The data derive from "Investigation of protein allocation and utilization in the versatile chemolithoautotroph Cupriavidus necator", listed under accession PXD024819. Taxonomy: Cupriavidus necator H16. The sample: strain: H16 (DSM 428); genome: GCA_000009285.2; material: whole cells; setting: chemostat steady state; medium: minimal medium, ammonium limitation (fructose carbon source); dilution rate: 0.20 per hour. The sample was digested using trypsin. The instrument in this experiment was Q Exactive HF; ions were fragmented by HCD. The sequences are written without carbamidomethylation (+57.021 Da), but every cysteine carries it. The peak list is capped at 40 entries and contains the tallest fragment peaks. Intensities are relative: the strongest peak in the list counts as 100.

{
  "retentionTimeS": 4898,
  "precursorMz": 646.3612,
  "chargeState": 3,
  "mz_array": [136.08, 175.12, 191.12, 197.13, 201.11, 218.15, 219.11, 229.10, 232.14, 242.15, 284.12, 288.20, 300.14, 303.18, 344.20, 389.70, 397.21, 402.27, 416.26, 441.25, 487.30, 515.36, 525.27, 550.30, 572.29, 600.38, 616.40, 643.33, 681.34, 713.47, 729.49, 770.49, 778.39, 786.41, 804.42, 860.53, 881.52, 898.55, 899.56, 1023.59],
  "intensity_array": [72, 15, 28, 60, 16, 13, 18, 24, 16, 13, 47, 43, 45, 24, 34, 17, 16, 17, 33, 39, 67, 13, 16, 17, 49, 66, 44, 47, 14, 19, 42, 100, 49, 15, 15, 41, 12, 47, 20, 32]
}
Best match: [Delta:H(2)C(2)]-LGFPMAPGELQGLLALAGR [0.90]
Precursor mass error: +0.7 ppm | Intensity explained: 61% | Protein's organism: Cupriavidus necator | Observed mass: 1936.062 Da | Residues whose order the peaks leave open: L1-G2, P7-L10
Fragment annotation: 175.12 = y(1)+ | 197.13 = b(2)+ | 201.11 = internal PM-CO | 229.10 = internal PM | 232.14 = y(2)+ | 242.15 = internal LQ | 284.12 = internal PGE | 300.14 = internal PMA | 303.18 = y(3)+ | 344.20 = b(3)+ | 397.21 = internal PGEL | 416.26 = y(4)+ | 441.25 = b(4)+ | 487.30 = y(5)+ | 525.27 = internal PGELQ | 572.29 = b(5)+ | 600.38 = y(6)+ | 643.33 = b(6)+ | 713.47 = y(7)+ | 770.49 = y(8)+ | 881.52 = y(9)-NH3+ | 898.55 = y(9)+